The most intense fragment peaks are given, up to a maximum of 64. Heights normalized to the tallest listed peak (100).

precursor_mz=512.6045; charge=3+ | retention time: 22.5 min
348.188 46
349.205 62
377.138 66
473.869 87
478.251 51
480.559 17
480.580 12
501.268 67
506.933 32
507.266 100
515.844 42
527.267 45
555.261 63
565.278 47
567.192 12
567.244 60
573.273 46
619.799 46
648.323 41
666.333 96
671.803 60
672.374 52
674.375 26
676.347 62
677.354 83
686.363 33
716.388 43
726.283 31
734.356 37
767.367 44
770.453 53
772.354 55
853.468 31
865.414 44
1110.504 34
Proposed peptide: ALLKMDPTTSETTK
Confidence: high, 99%
Modifications: none
Theoretical neutral mass: 1534.7913 Da
Bonds covered: 9 of 13
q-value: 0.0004
Source protein: F-ATPase gamma subunit (CHLRE_15g635850v5, A0A2K3CWG2)
Location: 132-145
Species: Chlamydomonas reinhardtii
Neutral mass: 1534.792 Da
Marked peaks:
349.205 → y3
478.251 → y4
565.278 → y5
666.333 → y6
767.367 → y7
1110.504 → y10
619.799 → y11²⁺
676.347 → y12²⁺
672.374 → b6
648.323 → y6-H2O
506.933 → prec-NH3³⁺

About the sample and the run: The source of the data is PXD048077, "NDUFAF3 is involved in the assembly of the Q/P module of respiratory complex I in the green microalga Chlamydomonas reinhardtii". Species of origin: Chlamydomonas reinhardtii. Sample conditions: material: purified mitochondria; extract: immunoprecipitation eluate. The protein sample was treated with trypsin for digestion. What were the spectra measured on? Q Exactive.